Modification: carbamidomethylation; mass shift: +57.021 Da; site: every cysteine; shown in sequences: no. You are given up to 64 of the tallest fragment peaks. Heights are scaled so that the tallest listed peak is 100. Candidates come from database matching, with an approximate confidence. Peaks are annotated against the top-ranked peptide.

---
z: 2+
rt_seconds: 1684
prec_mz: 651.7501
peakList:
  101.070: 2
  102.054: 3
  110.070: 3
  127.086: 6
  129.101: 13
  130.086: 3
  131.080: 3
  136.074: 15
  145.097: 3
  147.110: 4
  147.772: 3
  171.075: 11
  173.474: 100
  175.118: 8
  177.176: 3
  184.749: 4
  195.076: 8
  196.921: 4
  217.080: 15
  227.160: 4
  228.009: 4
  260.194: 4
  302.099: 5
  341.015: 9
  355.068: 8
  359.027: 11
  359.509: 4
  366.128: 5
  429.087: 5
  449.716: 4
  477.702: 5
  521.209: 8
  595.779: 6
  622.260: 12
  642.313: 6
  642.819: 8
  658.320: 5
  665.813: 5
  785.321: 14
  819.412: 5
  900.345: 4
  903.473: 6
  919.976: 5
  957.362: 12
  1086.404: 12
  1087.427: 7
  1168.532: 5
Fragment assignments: 175.118 = y1 | 521.209 = y4 | 622.260 = y5 | 785.321 = y6 | 900.345 = y7 | 957.362 = y8 | 1086.404 = y9 | 217.080 = b2 | 102.054 = E immonium | 136.074 = Y immonium
Shortlist:
- TDEGDYTCEGR [confident, 99%]
Mods: only the fixed ones
Formula: C50H75N15O24S
Calculated monoisotopic mass: 1301.4830 Da
Mass error: +2.0 ppm
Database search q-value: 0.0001
Observed mass: 1301.486 Da

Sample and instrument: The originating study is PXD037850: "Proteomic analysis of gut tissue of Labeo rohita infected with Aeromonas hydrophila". The sample derives from Labeo rohita. The sample: material: intestine tissue; treatment: vehicle (PBS injection); time: 48 hours post infection. Digestion of the proteins employed trypsin. Peptides were fragmented with HCD and the spectra were recorded on Orbitrap Fusion.